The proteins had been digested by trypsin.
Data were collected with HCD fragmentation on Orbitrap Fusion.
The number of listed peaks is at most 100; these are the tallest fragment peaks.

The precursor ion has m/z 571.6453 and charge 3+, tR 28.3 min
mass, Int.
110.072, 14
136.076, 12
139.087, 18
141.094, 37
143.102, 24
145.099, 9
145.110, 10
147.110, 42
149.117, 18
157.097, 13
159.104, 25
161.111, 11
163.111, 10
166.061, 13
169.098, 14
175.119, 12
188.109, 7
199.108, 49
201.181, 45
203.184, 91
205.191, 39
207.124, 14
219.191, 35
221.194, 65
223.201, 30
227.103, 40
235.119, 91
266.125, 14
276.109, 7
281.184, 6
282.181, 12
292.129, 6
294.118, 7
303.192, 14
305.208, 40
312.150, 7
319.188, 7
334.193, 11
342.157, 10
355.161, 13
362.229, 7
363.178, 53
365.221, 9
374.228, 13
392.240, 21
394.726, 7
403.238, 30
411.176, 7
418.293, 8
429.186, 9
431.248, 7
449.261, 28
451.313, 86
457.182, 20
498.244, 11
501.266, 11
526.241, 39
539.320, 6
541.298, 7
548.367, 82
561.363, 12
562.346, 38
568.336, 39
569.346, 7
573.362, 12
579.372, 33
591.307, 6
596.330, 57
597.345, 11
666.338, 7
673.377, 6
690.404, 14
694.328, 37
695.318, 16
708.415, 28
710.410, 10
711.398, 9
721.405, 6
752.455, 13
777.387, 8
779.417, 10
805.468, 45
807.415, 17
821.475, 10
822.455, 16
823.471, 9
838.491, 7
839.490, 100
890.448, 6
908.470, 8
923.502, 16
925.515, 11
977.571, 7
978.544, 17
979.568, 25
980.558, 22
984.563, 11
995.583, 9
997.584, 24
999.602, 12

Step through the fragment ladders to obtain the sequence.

Precursor m/z = 571.6453, charge = 3+, neutral mass = 1711.914 Da.

y ladder (C-terminus first), start = water + proton (19.018):
y1 451.313: +432.295 = K(+304.21)
y2 579.372: +128.059 = Q
y3 708.415: +129.043 = E
y4 805.468: +97.053 = P
From the last y ion to the intact peptide (MH+): 907.45 = an unassigned stretch

b ions, from the N-terminus, starting at a proton (1.007):
b2 235.119: +234.112 = a mass that would fit A + Y, or F + S, or H + P
b3 363.178: +128.059 = Q
b4 526.241: +163.063 = Y
b6 694.328: +168.087 = a mass that would fit A + P
b7 807.415: +113.087 = L/I
b8 908.470: +101.055 = T

These singly charged ions give only part of the sequence: [234.112 Da]QY[168.087 Da]LTPEQK(itraq8). L = Leu or Ile.

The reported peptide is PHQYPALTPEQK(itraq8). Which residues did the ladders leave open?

The gap of 234.112 is PH, calculated 234.112.
The gap of 168.087 is PA, calculated 168.090.
Whole peptide: calculated 1711.920 Da, measured 1711.914.

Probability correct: 99%
Interpreted peaks: {"immonium H": 110.072, "immonium Y": 136.076, "a(2)": 207.124, "b(2)": 235.119, "internal-PAL": 282.181, "b(5) 2+": 312.150, "internal-PEQ": 355.161, "b(3)": 363.178, "y(4)-NH3 2+": 394.726, "y(4) 2+": 403.238, "internal-HQY": 429.186, "y(1)": 451.313, "a(4)": 498.244, "b(4)": 526.241, "y(2)-H2O": 561.363, "y(2)-NH3": 562.346, "y(2)": 579.372, "a(6)": 666.338, "y(3)-H2O": 690.404, "b(6)": 694.328, "y(3)": 708.415, "a(7)": 779.417, "y(4)": 805.468, "b(7)": 807.415, "b(8)-H2O": 890.448, "b(8)": 908.470}